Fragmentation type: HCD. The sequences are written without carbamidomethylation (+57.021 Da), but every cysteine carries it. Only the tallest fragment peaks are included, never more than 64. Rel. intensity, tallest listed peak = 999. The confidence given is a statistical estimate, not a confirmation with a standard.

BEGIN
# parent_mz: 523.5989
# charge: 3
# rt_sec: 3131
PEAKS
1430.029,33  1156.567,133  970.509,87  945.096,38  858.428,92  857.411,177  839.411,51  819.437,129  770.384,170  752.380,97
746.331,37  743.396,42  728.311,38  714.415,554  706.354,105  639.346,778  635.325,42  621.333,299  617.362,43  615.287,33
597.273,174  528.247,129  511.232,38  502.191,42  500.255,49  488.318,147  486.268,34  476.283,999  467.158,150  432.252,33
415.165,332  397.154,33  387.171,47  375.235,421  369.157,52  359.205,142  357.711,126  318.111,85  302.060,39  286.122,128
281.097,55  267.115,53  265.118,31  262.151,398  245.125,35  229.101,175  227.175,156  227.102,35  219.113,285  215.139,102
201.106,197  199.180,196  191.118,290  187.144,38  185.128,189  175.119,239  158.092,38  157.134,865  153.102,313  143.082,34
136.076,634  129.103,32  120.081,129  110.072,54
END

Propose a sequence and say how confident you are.
AIPMGELSMYTLSR, probability 99%

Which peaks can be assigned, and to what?
136.076 [Y immonium] | 157.134 [a2] | 158.092 [y1-NH3] | 175.119 [y1] | 185.128 [b2] | 187.144 [internal TL-CO] | 201.106 [internal PM-CO] | 215.139 [internal TL] | 229.101 [internal PM] | 245.125 [y2-NH3] | 262.151 [y2] | 265.118 [internal YT] | 286.122 [internal PMG] | 318.111 [internal MGE] | 375.235 [y3] | 415.165 [internal PMGE] | 476.283 [y4] | 528.247 [internal PMGEL] | 621.333 [y5-H2O] | 639.346 [y5] | 752.380 [y6-H2O] | 770.384 [y6] | 839.411 [y7-H2O] | 857.411 [y7] | 970.509 [y8] | 1156.567 [y10]

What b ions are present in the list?
b2.